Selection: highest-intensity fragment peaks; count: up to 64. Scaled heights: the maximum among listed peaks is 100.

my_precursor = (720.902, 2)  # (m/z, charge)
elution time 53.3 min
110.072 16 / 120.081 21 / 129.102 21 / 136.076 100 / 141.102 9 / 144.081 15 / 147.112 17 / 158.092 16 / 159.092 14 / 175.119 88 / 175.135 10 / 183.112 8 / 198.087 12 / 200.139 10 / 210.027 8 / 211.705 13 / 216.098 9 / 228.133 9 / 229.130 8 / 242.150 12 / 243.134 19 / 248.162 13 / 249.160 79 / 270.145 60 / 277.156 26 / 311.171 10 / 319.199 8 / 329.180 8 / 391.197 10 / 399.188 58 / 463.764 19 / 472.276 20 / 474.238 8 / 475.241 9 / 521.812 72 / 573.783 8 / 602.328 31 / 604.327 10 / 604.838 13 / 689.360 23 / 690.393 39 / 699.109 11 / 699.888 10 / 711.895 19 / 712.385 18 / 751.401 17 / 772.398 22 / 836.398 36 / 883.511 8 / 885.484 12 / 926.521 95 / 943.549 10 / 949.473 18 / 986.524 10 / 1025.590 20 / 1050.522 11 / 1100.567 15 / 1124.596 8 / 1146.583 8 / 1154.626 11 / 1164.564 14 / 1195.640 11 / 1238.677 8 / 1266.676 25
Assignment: (+27.99)-QLEVPRPYIAAR
Conf.: 0.90
Theoretical neutral mass: 1439.7885 Da | Explained intensity: 60% | Cleavages seen: 6 of 11 | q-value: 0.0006 | Order taken from the database: Q1-L2, P5-R6, P7-A10
Annotated peaks:
Y immonium 136.08
y8-NH3 926.52
y1 175.12
internal YI-CO 249.16
y9²⁺ 521.81
b2 270.15
b3 399.19
y6 690.39
internal YI 277.16
b11 1266.68
y8²⁺ 472.28
y9-NH3 1025.59
y8-NH3²⁺ 463.76
parent-H2O²⁺ 711.90
internal LE 243.13
parent-NH3²⁺ 712.39
y1-NH3 158.09
a2 242.15
b10 1195.64
y10-NH3 1154.63
y8 943.55
y2-NH3 229.13

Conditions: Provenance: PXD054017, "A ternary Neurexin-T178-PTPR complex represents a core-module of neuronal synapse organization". Organisms in this study: Mus musculus and Rattus norvegicus. Proteins were subjected to digestion with trypsin.